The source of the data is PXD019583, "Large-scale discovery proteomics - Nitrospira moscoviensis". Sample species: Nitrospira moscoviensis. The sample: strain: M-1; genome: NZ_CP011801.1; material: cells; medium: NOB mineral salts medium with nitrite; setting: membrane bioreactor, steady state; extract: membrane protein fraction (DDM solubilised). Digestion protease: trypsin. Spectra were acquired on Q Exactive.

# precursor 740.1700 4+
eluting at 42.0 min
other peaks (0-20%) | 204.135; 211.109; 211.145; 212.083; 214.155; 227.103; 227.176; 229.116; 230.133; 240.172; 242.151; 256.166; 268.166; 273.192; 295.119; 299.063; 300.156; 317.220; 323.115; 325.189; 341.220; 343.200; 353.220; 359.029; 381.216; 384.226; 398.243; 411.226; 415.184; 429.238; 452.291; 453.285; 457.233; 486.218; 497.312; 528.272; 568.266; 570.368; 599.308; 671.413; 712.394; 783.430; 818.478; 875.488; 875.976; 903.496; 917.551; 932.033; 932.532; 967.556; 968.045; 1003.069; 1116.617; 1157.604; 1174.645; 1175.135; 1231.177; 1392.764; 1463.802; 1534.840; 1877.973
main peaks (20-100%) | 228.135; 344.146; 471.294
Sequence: GVVQILDDLAALAYREAKNVFTVPGIGK [99%]
Precursor error: +4.2 ppm
Cleavages seen: 15 of 27
Protein: Viral histone-like protein (hupB, A0A0K2GIF8)
Protein positions: 24-51
Residues whose order the peaks leave open: G1-V3, D7-L9, A13-N19, P24-G25, G27-K28
What each peak is:
- 204.135: y(2)
- 317.220: y(3)
- 471.294: y(5)
- 570.368: y(6)
- 671.413: y(7)
- 818.478: y(8)
- 917.551: y(9)
- 875.488: y(16)^2+
- 932.033: y(17)^2+
- 967.556: y(18)^2+
- 1003.069: y(19)^2+
- 1174.645: y(22)^2+
- 783.430: y(22)^3+
- 1231.177: y(23)^2+
- 256.166: b(3)
- 384.226: b(4)
- 497.312: b(5)
- 1392.764: y(26)-NH3^2+
- 228.135: internal GIG
- 268.166: internal PGI
- 300.156: internal DLA
- 325.189: internal PGIG
- 341.220: internal VQI
- 344.146: internal LDD
- 415.184: internal DDLA
- 457.233: internal ILDD
- 932.532: y(17)^2+ M+1